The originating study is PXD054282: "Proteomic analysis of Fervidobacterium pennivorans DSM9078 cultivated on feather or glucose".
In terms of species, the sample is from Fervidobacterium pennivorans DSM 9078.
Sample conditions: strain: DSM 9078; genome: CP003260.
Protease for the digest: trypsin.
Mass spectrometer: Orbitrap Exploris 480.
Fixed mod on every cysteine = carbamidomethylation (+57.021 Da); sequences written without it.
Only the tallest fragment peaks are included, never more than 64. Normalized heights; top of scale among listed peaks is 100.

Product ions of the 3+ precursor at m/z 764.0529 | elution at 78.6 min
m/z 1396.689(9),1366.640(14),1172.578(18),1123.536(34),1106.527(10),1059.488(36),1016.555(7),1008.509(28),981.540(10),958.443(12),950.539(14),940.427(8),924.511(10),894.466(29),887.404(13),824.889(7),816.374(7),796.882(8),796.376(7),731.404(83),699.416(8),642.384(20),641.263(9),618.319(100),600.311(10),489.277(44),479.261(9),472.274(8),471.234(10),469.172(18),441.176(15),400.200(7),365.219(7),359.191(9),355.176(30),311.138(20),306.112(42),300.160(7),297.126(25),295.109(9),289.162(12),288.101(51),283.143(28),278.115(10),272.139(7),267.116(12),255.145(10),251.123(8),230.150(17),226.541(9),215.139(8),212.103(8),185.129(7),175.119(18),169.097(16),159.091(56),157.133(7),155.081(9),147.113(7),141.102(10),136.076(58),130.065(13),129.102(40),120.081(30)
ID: TKELGIGPGAGWDNYIESINR
Assignment confidence: 99%
Chemical formula: C101H156N28O33 | Theoretical neutral mass: 2289.1390 Da | Cleavages seen: 15 of 20 | From protein: ABC-type dipeptide transport system, periplasmic component (Ferpe_0409, H9UAK6) | Specificity: one end was not made by the enzyme | Order taken from the database: T1-K2, G5-I6, P8-A10, S18-I19
Ions assigned:
618.319  y5
731.404  y6
136.076  imm Y
159.091  imm W
489.277  y4
1123.536  y9
894.466  y7
1008.509  y8
642.384  b6
175.119  y1
230.150  b2
1366.640  y11
289.162  y2
981.540  b11
924.511  b10
278.115  internal-NY
600.311  y5-H2O
1396.689  b14
155.081  internal-GP
359.191  b3
796.882  y14(2+) M+1
212.103  internal-GPG
472.274  b4
824.889  y15(2+)
796.376  y14(2+)
816.374  y15-NH3(2+)